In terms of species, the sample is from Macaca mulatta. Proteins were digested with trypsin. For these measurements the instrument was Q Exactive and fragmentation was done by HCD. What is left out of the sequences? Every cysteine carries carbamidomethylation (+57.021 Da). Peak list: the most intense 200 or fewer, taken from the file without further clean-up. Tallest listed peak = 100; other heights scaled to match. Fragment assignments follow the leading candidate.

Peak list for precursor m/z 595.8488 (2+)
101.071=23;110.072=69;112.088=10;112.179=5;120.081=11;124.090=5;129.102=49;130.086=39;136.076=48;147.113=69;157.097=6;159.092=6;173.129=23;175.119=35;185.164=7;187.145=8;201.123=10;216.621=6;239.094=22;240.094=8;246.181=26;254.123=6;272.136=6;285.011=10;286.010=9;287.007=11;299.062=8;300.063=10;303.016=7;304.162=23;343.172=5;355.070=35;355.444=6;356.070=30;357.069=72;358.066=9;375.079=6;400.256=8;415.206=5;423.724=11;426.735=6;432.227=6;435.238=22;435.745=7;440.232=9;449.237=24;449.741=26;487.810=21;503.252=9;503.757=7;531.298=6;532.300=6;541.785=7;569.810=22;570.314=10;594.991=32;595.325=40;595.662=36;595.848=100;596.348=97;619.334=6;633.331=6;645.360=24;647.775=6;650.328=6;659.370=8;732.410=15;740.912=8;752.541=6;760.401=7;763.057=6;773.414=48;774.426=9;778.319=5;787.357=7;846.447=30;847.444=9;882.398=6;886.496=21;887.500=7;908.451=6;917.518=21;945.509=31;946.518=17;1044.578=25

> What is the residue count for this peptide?
The peptide has 10 residues.

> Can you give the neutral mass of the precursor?
1189.683 Da, which is the difference m/z − 1.00728 multiplied by 2.

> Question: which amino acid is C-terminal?
Lysine, written K.

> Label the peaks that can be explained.
112.088  imm R-17
120.081  imm F
129.102  y_1-18
130.086  y_1-17
147.113  y_1
246.181  y_2
415.206  b_7-17(2+)
423.724  b_7(2+)
487.810  y_8(2+)
595.848  parent(2+)
596.348  parent(2+) 13C
633.331  b_5
732.410  b_6
846.447  b_7
847.444  b_7 13C
917.518  a_8
945.509  b_8
946.518  b_8 13C
1044.578  b_9

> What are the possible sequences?
TDRFLVNVVK
Conf.: almost certain

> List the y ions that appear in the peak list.
y1, y2 and y8.